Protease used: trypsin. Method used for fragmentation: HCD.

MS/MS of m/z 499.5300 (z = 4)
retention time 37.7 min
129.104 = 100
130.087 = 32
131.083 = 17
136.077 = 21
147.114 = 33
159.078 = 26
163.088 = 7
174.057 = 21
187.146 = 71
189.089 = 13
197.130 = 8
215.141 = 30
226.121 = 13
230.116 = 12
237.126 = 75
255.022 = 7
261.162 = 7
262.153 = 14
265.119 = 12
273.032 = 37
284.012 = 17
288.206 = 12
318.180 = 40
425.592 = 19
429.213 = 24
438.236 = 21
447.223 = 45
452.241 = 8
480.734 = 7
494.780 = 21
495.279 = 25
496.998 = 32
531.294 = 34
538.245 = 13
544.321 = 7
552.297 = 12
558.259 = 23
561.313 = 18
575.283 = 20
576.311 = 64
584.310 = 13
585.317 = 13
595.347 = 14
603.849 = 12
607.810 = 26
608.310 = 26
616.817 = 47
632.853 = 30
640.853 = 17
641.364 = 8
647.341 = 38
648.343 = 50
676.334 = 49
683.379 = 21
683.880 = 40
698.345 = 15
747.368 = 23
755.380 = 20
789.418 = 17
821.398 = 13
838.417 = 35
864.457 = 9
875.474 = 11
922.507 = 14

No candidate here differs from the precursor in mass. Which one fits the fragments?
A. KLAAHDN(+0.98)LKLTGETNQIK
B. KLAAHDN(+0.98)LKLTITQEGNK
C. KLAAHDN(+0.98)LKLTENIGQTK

KLAAHDN(+0.98)LKLTITQEGNK, choice B. Matches among the b and y ions: 6 for A, 11 for B and 6 for C.

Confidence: 0.99
Matched peaks:
y1 147.114
y2++ 131.083
y3 318.180
y4 447.223
y5 575.283
y6 676.334
y7 789.418
y16+++ 585.317
b5++ 261.162
b8 864.457
b11++ 603.849
y1-H2O 129.104
y1-NH3 130.087
y4-H2O 429.213
y5-NH3 558.259
b10-H2O++ 544.321
parent-NH3++++ 495.279